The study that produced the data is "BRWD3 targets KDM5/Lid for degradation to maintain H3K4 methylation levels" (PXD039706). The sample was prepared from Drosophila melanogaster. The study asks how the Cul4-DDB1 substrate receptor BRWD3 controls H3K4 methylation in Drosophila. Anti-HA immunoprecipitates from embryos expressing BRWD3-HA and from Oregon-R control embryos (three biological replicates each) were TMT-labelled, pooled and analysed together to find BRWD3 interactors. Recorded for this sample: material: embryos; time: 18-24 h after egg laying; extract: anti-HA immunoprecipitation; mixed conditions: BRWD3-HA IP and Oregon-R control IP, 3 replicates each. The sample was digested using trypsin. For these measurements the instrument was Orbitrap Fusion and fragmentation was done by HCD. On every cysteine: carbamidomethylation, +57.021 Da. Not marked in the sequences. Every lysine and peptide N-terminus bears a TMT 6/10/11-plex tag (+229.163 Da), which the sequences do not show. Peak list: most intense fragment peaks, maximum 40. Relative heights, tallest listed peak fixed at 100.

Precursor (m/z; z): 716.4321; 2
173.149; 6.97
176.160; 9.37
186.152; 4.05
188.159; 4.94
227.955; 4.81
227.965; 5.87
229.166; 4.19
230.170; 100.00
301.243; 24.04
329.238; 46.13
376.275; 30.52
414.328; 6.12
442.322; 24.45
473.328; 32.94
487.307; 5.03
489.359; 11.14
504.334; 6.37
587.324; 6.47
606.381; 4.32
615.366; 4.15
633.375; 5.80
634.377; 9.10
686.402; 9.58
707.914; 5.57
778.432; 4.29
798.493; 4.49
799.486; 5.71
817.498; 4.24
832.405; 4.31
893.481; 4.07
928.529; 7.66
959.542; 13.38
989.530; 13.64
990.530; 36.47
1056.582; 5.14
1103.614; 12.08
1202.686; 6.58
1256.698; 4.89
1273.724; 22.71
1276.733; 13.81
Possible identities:
  SGLQALEQK 99%
Modified residues: only the fixed ones
Molecular formula: C57[13C]8H112N14[15N]2O19
Calculated monoisotopic mass: 1430.8499 Da
Intensity explained: 35%
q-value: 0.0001
Protein match: LP08647p (Spn43Aa, Q8MQZ7)
Order taken from the database: S1-L3
Peaks accounted for:
173.149; 6.97 "?"
176.160; 9.37 "?"
186.152; 4.05 "?"
188.159; 4.94 "?"
227.955; 4.81 "?"
227.965; 5.87 "?"
229.166; 4.19 "?"
230.170; 100.00 "whole tag"
301.243; 24.04 "?"
329.238; 46.13 "?"
376.275; 30.52 "y1"
414.328; 6.12 "?"
442.322; 24.45 "?"
473.328; 32.94 "?"
487.307; 5.03 "b3"
489.359; 11.14 "?"
504.334; 6.37 "y2"
587.324; 6.47 "?"
606.381; 4.32 "?"
615.366; 4.15 "b4"
633.375; 5.80 "y3"
634.377; 9.10 "?"
686.402; 9.58 "b5"
707.914; 5.57 "parent-NH3^2"
778.432; 4.29 "?"
798.493; 4.49 "?"
799.486; 5.71 "b6"
817.498; 4.24 "y5"
832.405; 4.31 "?"
893.481; 4.07 "?"
928.529; 7.66 "b7"
959.542; 13.38 "?"
989.530; 13.64 "?"
990.530; 36.47 "?"
1056.582; 5.14 "b8"
1103.614; 12.08 "?"
1202.686; 6.58 "?"
1256.698; 4.89 "?"
1273.724; 22.71 "?"
1276.733; 13.81 "?"